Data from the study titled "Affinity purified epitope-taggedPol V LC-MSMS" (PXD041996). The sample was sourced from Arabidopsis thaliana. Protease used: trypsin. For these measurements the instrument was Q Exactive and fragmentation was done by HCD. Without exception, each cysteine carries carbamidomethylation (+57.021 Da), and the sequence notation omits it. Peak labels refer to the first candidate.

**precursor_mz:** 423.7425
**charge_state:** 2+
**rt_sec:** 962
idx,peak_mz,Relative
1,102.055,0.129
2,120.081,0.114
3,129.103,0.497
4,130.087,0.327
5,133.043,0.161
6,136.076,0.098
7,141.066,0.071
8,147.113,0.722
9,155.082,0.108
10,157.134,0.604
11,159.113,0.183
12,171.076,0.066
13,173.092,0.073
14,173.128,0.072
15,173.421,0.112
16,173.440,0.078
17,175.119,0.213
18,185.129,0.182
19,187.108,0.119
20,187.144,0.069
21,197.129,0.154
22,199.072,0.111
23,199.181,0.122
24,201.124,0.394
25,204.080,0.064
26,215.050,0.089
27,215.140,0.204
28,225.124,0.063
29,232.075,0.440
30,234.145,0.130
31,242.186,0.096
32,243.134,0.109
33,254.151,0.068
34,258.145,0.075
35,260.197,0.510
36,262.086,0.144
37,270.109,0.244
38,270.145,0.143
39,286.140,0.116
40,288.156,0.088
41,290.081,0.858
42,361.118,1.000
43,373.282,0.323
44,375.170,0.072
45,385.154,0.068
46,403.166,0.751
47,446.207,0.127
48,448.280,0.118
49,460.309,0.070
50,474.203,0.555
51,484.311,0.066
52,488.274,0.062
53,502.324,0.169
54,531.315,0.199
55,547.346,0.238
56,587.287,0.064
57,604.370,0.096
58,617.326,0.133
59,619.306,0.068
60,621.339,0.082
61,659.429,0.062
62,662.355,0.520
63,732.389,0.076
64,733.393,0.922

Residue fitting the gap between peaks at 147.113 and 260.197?
A gap of 113.084 fits leucine or isoleucine (L/I), residue mass 113.084.

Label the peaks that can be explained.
{"Imm-E": 102.055, "y1-H2O": 129.103, "y1-NH3": 130.087, "Imm-C(cam)": 133.043, "y1": 147.113, "a2": 157.134, "b2": 185.129, "y2-H2O": 242.186, "y2": 260.197, "int. ACE": 361.118, "y3": 373.282, "int. CEL-H2O": 385.154, "int. CEL": 403.166, "a4": 446.207, "b4": 474.203, "y4-H2O": 484.311, "y4": 502.324, "b5": 587.287, "y5": 662.355, "y6": 733.393}

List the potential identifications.
IACELLK
How sure: near certain

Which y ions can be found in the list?
y1, y2, y3, y4, y5 and y6.